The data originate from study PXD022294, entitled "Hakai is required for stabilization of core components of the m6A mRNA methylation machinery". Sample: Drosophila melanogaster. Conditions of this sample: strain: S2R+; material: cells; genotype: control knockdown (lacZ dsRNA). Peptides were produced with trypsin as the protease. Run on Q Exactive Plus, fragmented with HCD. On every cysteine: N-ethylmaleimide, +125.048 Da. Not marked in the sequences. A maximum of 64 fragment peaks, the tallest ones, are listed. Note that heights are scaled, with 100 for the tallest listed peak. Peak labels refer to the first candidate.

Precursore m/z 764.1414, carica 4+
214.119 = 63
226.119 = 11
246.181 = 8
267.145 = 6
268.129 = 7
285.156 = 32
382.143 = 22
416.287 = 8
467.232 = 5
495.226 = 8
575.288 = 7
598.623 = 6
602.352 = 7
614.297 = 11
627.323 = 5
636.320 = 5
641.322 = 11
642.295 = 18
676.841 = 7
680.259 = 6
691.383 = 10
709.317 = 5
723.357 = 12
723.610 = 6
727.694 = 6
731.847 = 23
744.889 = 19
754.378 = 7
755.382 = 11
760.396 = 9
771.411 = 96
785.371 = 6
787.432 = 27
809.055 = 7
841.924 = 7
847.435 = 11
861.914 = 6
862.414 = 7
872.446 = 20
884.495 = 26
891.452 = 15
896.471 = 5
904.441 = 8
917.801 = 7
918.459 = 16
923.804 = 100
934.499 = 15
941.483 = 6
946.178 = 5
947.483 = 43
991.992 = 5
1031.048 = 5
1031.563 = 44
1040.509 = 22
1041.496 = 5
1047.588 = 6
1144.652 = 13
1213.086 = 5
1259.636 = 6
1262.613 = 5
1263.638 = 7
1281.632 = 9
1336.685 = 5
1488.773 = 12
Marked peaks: y2+ +VK (246.181) | y4+ +AV (416.287) | y6+ +AD (602.352) | y8+ +GQ (787.432) | y9+ +F (934.499) | y10+ +L (1047.588) | y15+ (1488.773) | y15++ (744.889) | y17++ +GH (841.924) | y20++ +HLK (1031.048) | y25++ (1259.636) | y26+++ +P (872.446) | y27++ +G (1336.685) | y27+++ (891.452) | y28+++ +P (923.804) | y29+++ +A (947.483) | b2+ +NV (214.119) | b3+ +A (285.156) | b3-H2O+ (267.145) | b3-NH3+ (268.129) | APG internal (226.119)
Match: NVAPGPGGLDDHLKGHPGATDLFGQADAVVK
Assignment confidence: very high
Molecular formula: C134H209N39O43
Matched intensity: 45%
Backbone bonds with an ion: 14 of 30
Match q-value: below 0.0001
Organism: Drosophila melanogaster
Precursor neutral mass: 3052.536 Da
Order not shown by the fragments: N1-V2, G7-D11, H12-K14, G15-H16, P17-D21, G24-Q25, A26-D27, A28-V29, V30-K31